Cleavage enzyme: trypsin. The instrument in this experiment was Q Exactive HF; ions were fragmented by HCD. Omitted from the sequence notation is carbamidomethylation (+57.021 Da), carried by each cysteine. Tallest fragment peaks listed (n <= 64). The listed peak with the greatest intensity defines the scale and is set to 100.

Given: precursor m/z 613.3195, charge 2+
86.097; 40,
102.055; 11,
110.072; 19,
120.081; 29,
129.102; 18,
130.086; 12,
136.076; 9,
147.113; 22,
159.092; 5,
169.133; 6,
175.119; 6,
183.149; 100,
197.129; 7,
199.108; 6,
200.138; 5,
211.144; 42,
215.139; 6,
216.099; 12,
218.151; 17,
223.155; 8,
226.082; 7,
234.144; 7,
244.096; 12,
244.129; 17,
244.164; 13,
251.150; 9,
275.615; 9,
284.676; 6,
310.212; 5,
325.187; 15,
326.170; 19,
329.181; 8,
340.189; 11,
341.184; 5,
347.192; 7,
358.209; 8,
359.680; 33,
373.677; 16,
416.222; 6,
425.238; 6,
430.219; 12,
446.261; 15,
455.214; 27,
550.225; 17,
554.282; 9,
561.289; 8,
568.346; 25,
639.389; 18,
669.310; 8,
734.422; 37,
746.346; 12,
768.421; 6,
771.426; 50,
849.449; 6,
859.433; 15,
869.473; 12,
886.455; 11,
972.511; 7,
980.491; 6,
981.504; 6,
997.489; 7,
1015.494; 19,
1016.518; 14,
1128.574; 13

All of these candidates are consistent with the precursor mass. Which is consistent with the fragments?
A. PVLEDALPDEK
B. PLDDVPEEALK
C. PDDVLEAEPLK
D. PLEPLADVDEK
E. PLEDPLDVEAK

E, that is, PLEDPLDVEAK.

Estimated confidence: secure, 99%
Peak annotations: 183.149 = a2; 771.426 = y7; 211.144 = b2; 86.097 = immonium L/I; 455.214 = b4; 147.113 = y1; 1015.494 = y9; 326.170 = internal-DPL; 129.102 = y1-H2O; 218.151 = y2; 446.261 = y4; 1128.574 = y10; 130.086 = y1-NH3; 886.455 = y8; 340.189 = b3; 102.055 = immonium E; 554.282 = internal-PLDVE; 329.181 = y3-H2O; 561.289 = y5; 347.192 = y3; 997.489 = y9-H2O; 425.238 = internal-PLDV; 200.138 = y2-H2O